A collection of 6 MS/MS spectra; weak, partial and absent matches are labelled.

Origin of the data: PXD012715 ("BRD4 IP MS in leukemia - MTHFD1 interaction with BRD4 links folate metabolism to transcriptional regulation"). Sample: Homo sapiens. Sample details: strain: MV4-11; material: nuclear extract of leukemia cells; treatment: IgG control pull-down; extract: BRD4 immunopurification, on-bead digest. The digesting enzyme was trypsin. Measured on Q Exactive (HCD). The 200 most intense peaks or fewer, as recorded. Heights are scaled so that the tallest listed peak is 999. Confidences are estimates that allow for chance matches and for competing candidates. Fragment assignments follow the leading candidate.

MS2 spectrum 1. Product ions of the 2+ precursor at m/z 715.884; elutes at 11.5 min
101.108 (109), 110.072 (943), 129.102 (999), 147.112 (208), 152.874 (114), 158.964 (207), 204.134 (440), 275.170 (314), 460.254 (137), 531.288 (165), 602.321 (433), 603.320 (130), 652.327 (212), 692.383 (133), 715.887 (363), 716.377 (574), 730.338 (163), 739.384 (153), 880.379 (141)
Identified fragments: y(1)-18 (129.102) | imm(H) (110.072) | y(2) (204.134) | y(7) (602.321) | parent(2+) (715.887) | y(3) (275.170) | y(1) (147.112) | y(6) (531.288) | y(8) (739.384) | y(5) (460.254) | b(7) (692.383) | y(7)+i (603.320) | a(1) (101.108)
ID: KLGQGAHHAAGQAGK, 99%
Modifications: none
Explained intensity: 76%
Measured neutral mass: 1429.753 Da

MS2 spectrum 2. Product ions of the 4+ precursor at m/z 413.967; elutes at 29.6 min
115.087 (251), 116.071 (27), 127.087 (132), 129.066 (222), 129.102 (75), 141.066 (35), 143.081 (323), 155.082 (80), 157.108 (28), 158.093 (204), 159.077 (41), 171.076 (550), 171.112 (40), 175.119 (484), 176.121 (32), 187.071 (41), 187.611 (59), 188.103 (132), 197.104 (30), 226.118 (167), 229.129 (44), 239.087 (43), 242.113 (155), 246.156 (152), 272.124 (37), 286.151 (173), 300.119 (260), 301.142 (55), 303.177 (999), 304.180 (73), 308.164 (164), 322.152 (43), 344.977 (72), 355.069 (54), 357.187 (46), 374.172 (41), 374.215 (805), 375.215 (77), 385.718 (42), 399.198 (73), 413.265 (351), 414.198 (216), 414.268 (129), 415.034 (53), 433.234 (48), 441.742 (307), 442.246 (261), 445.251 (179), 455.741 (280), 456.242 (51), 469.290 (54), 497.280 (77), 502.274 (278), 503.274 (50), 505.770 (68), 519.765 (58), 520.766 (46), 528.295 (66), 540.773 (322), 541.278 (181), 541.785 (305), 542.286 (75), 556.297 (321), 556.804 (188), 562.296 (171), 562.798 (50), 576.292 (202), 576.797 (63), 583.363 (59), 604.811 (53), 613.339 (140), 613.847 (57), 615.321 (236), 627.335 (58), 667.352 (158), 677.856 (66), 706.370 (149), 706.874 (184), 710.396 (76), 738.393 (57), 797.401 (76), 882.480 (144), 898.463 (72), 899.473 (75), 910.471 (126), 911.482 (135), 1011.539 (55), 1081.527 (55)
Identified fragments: y(3) (303.177) | y(4) (374.215) | b(11)(2+) (540.773) | y(6) (502.274) | int. ENVA (414.198) | b(12)(2+) (576.292) | b(11)(2+)+i (541.278) | y(5) (445.251) | y(3)-17 (286.151) | y(2) (246.156) | y(4)+i (375.215) | y(3)+i (304.180) | b(12)(2+)+i (576.797) | y(4)(2+) (187.611) | y(6)+i (503.274) | y(4)-17 (357.187) | y(2)-17 (229.129)
ID: PENVAPRSGATAGAAGGR[Methyl], 35%; none of these, 65%
Measured neutral mass: 1651.839 Da

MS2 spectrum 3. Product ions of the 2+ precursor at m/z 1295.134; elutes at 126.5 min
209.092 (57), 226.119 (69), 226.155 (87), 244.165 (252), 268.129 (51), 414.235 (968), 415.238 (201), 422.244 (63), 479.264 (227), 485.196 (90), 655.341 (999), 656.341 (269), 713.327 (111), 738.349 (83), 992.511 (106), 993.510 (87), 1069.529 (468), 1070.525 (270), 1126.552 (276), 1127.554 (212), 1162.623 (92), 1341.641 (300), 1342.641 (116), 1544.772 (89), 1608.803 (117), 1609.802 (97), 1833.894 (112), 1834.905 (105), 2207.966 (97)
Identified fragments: y(7) (655.341) | y(4) (414.235) | y(11) (1069.529) | y(15) (1341.641) | y(12) (1126.552) | y(11)+i (1070.525) | y(7)+i (656.341) | y(2) (244.165) | int. PVGPAG (479.264) | y(12)+i (1127.554) | y(4)+i (415.238) | y(18) (1608.803) | y(15)+i (1342.641) | y(18)+i (1609.802) | b(6)-18 (485.196) | y(2)-18 (226.155) | int. GPA (226.119) | int. GPP[Oxidation] (268.129)
ID: GSDGSVGPVGPAGPIGSAGPP[Oxidation]GFP[Oxidation]GAP[Oxidation]GPK, 35%; none of these, 65%
Measured neutral mass: 2588.253 Da

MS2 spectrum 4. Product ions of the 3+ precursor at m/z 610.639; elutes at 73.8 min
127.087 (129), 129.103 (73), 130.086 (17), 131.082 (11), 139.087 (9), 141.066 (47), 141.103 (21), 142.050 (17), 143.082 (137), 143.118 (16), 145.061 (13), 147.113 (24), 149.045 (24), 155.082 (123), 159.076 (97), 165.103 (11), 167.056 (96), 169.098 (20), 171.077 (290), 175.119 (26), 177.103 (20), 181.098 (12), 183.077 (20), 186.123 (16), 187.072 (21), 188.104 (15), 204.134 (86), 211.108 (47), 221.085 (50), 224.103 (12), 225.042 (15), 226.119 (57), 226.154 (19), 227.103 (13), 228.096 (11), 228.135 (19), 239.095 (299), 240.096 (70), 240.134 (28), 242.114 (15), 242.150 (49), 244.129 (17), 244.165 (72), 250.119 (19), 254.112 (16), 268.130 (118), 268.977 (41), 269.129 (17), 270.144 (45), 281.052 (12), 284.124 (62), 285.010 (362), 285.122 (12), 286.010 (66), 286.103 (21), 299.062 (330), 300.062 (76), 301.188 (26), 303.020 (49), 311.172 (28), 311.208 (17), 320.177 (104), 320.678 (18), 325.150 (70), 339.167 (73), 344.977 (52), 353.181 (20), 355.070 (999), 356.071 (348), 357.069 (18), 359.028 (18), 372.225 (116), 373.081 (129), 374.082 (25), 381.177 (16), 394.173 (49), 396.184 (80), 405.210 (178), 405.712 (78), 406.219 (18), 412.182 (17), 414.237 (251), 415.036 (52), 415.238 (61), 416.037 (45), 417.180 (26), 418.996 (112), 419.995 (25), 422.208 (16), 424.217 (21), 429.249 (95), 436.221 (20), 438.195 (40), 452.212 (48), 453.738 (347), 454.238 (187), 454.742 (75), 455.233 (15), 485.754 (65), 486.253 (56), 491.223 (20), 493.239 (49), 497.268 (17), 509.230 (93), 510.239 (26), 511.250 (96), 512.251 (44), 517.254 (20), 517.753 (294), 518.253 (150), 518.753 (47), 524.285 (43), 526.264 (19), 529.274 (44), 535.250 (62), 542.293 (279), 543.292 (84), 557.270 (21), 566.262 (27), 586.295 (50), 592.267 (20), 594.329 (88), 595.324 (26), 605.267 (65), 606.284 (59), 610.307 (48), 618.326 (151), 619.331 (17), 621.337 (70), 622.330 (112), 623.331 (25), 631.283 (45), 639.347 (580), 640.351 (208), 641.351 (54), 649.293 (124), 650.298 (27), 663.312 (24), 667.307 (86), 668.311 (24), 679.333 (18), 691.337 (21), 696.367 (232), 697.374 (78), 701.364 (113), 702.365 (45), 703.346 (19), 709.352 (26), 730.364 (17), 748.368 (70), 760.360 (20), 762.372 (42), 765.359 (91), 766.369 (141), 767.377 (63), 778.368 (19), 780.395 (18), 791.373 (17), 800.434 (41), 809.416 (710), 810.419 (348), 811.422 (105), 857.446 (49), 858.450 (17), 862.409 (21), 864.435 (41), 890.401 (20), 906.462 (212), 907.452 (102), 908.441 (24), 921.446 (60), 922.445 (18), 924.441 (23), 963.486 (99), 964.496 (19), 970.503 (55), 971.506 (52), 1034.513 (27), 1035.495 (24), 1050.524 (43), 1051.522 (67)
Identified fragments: y(9) (809.416) | y(7) (639.347) | y(9)+i (810.419) | y(10)(2+) (453.738) | y(6) (542.293) | y(8) (696.367) | y(10) (906.462) | y(7)+i (640.351) | y(10)(2+)+i (454.238) | y(9)(2+) (405.210) | b(8)-18 (649.293) | int. GPP[Oxidation] (268.130) | y(4) (372.225) | y(9)+2i (811.422) | y(7)(2+) (320.177) | y(11) (963.486) | b(2) (159.076) | y(5) (429.249) | y(2) (204.134) | b(8) (667.307) | y(6)+i (543.292) | y(8)+i (697.374) | y(9)(2+)+i (405.712) | y(10)(2+)+2i (454.742) | y(1)-18 (129.103) | int. P[Oxidation]GPA (339.167) | int. GPP[Oxidation]G (325.150) | int. PP[Oxidation]GPP[Oxidation]G (535.250) | int. GPA (226.119) | y(7)+2i (641.351) | int. PP[Oxidation]GPAG (493.239) | int. PP[Oxidation]GPS (452.212) | b(2)-18 (141.066) | y(12) (1050.524) | b(9)-18 (762.372) | int. P[Oxidation]GPP[Oxidation]G (438.195) | b(8)-18+i (650.298) | y(1) (147.113) | b(8)+i (668.311) | b(11) (924.441) | b(7)-18 (592.267) | int. PP[Oxidation]GPA (436.221) | y(12)-17(2+) (517.254) | y(11)+i (964.496) | a(3) (228.135) | y(7)(2+)+i (320.678) | b(9) (780.395) | int. P[Oxidation]GPSG (412.182) | y(1)-17 (130.086) | y(2)-18 (186.123) | int. P[Oxidation]GPP[Oxidation] (381.177) | int. GPS (242.114) | int. GPS-18 (224.103) | a(2) (131.082)
ID: TGPP[Oxidation]GPSGISGPP[Oxidation]GPP[Oxidation]GPAGK, 65%; none of these, 35%
Measured neutral mass: 1828.895 Da

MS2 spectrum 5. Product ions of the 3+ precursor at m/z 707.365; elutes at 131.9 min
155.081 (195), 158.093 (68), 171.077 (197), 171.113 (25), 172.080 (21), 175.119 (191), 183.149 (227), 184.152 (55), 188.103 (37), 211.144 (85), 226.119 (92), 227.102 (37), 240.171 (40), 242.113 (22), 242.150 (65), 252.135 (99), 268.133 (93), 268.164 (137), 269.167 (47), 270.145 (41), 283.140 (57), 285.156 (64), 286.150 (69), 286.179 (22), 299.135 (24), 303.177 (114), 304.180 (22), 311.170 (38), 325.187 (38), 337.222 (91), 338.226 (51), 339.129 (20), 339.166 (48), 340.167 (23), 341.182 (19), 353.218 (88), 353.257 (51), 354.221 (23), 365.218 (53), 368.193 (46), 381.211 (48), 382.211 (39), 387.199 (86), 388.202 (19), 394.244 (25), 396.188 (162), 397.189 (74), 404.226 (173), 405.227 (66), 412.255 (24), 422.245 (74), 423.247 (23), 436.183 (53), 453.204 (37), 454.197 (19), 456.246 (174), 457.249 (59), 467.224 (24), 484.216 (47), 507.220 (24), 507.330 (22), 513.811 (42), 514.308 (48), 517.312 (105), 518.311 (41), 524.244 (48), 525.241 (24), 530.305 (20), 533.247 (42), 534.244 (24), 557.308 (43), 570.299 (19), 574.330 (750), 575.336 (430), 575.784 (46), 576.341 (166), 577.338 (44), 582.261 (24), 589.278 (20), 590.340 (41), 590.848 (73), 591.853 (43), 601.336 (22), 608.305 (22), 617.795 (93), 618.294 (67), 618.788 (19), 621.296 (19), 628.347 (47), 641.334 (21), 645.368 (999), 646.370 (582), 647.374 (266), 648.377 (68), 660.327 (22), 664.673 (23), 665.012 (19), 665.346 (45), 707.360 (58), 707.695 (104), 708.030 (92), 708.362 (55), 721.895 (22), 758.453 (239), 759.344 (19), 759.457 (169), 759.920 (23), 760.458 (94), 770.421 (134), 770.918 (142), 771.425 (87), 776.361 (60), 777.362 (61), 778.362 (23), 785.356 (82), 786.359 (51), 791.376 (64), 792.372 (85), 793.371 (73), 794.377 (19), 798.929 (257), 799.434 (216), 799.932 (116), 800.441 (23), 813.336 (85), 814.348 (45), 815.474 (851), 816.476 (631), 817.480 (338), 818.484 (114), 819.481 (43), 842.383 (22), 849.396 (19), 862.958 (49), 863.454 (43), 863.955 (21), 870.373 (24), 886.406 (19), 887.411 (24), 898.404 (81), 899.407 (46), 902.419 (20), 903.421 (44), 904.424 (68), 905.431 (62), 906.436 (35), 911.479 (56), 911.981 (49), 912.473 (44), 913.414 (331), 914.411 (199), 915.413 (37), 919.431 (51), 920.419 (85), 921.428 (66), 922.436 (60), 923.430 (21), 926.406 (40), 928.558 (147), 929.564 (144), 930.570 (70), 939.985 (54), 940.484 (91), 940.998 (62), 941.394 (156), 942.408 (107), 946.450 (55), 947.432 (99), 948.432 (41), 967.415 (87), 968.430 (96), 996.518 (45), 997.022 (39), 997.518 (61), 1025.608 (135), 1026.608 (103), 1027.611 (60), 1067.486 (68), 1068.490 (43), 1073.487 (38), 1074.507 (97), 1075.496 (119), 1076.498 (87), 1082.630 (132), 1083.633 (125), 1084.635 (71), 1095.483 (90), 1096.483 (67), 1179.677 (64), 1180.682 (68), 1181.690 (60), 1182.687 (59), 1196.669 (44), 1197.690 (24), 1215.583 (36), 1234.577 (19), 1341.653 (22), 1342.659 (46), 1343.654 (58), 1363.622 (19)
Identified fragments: -
ID: no confident match
Measured neutral mass: 2119.073 Da

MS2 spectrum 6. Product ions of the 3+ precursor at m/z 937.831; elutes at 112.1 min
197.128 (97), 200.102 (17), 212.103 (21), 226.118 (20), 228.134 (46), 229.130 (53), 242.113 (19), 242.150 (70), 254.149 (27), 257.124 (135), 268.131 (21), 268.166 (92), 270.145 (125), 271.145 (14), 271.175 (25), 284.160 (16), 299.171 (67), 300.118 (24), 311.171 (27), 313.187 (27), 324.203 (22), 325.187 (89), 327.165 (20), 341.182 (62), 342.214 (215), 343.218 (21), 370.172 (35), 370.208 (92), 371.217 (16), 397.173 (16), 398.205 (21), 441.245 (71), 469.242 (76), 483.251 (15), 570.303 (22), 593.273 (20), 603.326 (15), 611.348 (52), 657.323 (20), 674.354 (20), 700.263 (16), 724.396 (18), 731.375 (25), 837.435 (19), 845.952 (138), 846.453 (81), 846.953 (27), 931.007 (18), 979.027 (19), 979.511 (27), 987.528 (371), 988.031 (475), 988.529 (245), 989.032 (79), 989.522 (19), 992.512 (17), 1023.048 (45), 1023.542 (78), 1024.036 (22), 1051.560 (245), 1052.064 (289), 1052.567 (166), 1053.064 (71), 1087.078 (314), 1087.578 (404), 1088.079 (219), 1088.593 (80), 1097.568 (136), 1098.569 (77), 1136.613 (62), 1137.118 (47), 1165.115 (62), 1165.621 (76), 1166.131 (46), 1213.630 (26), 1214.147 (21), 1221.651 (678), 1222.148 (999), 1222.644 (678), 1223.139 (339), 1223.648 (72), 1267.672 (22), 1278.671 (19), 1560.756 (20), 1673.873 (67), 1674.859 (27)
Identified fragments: y(28)(2+)+i (1222.148) | y(28)(2+)+2i (1222.644) | y(28)(2+) (1221.651) | y(22)(2+)+i (988.031) | y(25)(2+)+i (1087.578) | y(22)(2+) (987.528) | y(28)(2+)+3i (1223.139) | y(25)(2+) (1087.078) | y(24)(2+)+i (1052.064) | y(24)(2+) (1051.560) | y(22)(2+)+2i (988.529) | y(25)(2+)+2i (1088.079) | a(5) (342.214) | y(24)(2+)+2i (1052.567) | y(19)(2+) (845.952) | y(13) (1097.568) | b(4) (257.124) | int. P[Oxidation]GV (270.145) | int. PV (197.128) | b(5) (370.208) | int. PVGA (325.187) | y(19)(2+)+i (846.453) | y(22)(2+)+3i (989.032) | y(23)(2+)+i (1023.542) | y(13)+i (1098.569) | int. P[Oxidation]GVAGA (469.242) | y(27)(2+)+i (1165.621) | y(24)(2+)+3i (1053.064) | int. AGL (242.150) | y(19)-17 (1673.873) | int. VAGA (299.171) | y(26)(2+) (1136.613) | y(27)(2+) (1165.115) | int. GLP[Oxidation]G (341.182) | y(2)-17 (229.130) | y(26)(2+)+i (1137.118) | y(27)(2+)+2i (1166.131) | int. GVA (228.134) | y(23)(2+) (1023.048) | y(19)(2+)+2i (846.953) | int. GPV (254.149) | int. AAGL (313.187) | int. GPVG (311.171) | y(9) (731.375) | y(15) (1267.672) | y(23)(2+)+2i (1024.036) | a(5)+i (343.218) | int. P[Oxidation]GVAG (398.205) | int. P[Oxidation]GP (268.131) | y(8)-17 (657.323) | y(8) (674.354) | y(22)-17(2+) (979.027) | y(19)-17(2+) (837.435) | int. GAP[Oxidation] (242.113) | y(21)(2+) (931.007) | b(3) (200.102) | int. GLP[Oxidation] (284.160) | y(7) (603.326) | b(6) (483.251)
ID: GAAGLP[Oxidation]GVAGAP[Oxidation]GLP[Oxidation]GPRGIP[Oxidation]GPVGAAGATGAR, 65%; none of these, 35%
Measured neutral mass: 2810.471 Da